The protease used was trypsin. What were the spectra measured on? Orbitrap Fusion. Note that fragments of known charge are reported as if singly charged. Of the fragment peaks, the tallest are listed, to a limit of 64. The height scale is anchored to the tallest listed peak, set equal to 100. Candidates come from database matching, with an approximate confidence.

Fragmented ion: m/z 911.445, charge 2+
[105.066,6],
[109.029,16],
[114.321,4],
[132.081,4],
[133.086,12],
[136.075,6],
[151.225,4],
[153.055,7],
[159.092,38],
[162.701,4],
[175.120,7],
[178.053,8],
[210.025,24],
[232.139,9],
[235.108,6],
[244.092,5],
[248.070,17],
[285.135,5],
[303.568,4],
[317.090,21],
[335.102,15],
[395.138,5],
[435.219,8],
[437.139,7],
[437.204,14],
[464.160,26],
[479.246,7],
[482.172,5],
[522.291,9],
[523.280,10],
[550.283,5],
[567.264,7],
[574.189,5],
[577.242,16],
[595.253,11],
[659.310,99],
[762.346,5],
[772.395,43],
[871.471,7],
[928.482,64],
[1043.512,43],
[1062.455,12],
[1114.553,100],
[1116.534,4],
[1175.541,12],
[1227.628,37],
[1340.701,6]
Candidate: SC(cam)SFLIADGVLPSNEGR
Chance of being right: 99%
Chemical formula: C77H124N22O27S | Calculated monoisotopic mass: 1820.8727 Da | Matched intensity: 70% | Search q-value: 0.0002 | Precursor neutral mass: 1820.875 Da
Labelled peaks:
[105.066,6] <unassigned>,
[109.029,16] <unassigned>,
[114.321,4] <unassigned>,
[132.081,4] <unassigned>,
[133.086,12] <unassigned>,
[136.075,6] <unassigned>,
[151.225,4] <unassigned>,
[153.055,7] <unassigned>,
[159.092,38] <unassigned>,
[162.701,4] <unassigned>,
[175.120,7] <y1>,
[178.053,8] <unassigned>,
[210.025,24] <unassigned>,
[232.139,9] <y2>,
[235.108,6] <SF internal>,
[244.092,5] <NE internal>,
[248.070,17] <b2>,
[285.135,5] <unassigned>,
[303.568,4] <unassigned>,
[317.090,21] <b3-H2O>,
[335.102,15] <b3>,
[395.138,5] <C(cam)SF internal>,
[435.219,8] <unassigned>,
[437.139,7] <unassigned>,
[437.204,14] <unassigned>,
[464.160,26] <b4-H2O>,
[479.246,7] <unassigned>,
[482.172,5] <b4>,
[522.291,9] <unassigned>,
[523.280,10] <unassigned>,
[550.283,5] <unassigned>,
[567.264,7] <a5>,
[574.189,5] <unassigned>,
[577.242,16] <b5-H2O>,
[595.253,11] <b5>,
[659.310,99] <y6>,
[762.346,5] <unassigned>,
[772.395,43] <y7>,
[871.471,7] <y8>,
[928.482,64] <y9>,
[1043.512,43] <y10>,
[1062.455,12] <unassigned>,
[1114.553,100] <y11>,
[1116.534,4] <unassigned>,
[1175.541,12] <unassigned>,
[1227.628,37] <y12>,
[1340.701,6] <y13>